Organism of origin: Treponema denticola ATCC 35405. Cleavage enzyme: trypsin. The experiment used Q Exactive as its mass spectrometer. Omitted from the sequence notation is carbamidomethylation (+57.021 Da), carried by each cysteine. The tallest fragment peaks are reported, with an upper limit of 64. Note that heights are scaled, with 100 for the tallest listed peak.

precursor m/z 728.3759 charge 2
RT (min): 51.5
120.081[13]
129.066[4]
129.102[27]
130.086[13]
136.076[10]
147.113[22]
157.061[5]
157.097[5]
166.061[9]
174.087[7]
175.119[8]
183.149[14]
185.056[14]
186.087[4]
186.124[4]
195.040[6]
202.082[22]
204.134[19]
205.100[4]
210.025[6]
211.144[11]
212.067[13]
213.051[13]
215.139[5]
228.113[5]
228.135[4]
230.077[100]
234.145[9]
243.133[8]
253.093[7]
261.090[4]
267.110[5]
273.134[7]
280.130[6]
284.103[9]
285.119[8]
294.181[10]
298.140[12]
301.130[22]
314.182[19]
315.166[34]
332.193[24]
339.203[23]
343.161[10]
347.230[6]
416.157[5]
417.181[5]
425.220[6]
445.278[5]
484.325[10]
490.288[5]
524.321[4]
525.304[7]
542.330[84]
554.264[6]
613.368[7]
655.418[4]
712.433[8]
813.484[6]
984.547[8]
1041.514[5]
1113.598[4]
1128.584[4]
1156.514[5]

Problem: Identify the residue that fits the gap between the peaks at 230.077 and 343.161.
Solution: The peaks are 113.084 apart, matching leucine or isoleucine (L/I) with residue mass 113.084.

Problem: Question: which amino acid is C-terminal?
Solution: Lysine [K].

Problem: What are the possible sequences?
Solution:
- DNIEGNTGLPIQGK - 0.99

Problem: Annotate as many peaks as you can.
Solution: 129.102 y_1-H2O | 130.086 y_1-NH3 | 147.113 y_1 | 183.149 int LP-CO | 186.087 int QG | 186.124 y_2-H2O | 202.082 a_2 | 204.134 y_2 | 211.144 int LP | 212.067 b_2-H2O | 213.051 b_2-NH3 | 215.139 int IE-CO | 228.135 int NI | 230.077 b_2 | 243.133 int IE | 314.182 y_3-H2O | 315.166 a_3 | 332.193 y_3 | 339.203 int PIQ | 343.161 b_3 | 445.278 y_4 | 525.304 y_5-NH3 | 542.330 y_5 | 655.418 y_6 | 712.433 y_7 | 813.484 y_8 | 984.547 y_10 | 1113.598 y_11
Likely also present: YHDSADTIEMFK/2 at m/z 728.82, with 294.181 y_2 | 301.130 b_2 | 416.157 b_3 | 425.220 y_3 | 554.264 y_4 | 1156.514 y_10